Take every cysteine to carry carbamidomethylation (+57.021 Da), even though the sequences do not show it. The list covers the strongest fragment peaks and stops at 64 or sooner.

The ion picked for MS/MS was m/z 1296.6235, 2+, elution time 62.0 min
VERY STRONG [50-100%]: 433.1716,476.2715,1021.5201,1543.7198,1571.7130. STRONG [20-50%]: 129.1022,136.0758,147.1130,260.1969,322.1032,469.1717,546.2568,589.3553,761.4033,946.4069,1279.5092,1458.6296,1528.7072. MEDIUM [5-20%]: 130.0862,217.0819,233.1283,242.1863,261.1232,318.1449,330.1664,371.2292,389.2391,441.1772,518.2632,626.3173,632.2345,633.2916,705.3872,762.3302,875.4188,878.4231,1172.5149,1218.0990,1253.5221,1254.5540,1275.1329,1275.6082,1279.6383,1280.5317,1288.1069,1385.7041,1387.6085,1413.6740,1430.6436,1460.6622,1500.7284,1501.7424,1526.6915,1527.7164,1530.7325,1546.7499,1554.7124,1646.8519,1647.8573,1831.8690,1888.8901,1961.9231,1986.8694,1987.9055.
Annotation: 147.1130 (y(1)), 260.1969 (y(2)), 389.2391 (y(3)), 476.2715 (y(4)), 589.3553 (y(5)), 761.4033 (y(7)), 1021.5201 (y(9)), 322.1032 (b(2)), 469.1717 (b(3)), 632.2345 (b(4)), 946.4069 (b(7)), 1458.6296 (b(12)), 1571.7130 (b(13)), 129.1022 (y(1)-H2O), 130.0862 (y(1)-NH3), 242.1863 (y(2)-H2O), 371.2292 (y(3)-H2O), 441.1772 (a(3)), 1543.7198 (a(13)), 1288.1069 (p-NH3²⁺), 217.0819 (internal-ES), 233.1283 (internal-PY-CO), 261.1232 (internal-PY), 318.1449 (internal-PYG), 330.1664 (internal-ISE), 433.1716 (internal-PYGD), 546.2568 (internal-PYGDI), 626.3173 (internal-PESQAL), 633.2916 (internal-PYGDIS), 136.0758 (Imm-Y)
Best hit: (+43.01)-DYFYASRPESQALPYGDISELK, 99%
Intensity explained: 68% | Protein match: N-acetylgalactosaminyltransferase 7 (GALNT7, Q86SF2) | Organism: Homo sapiens

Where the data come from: The biological source of the sample is Homo sapiens. Enzyme used for proteolysis: trypsin. The peptide ions were fragmented by HCD.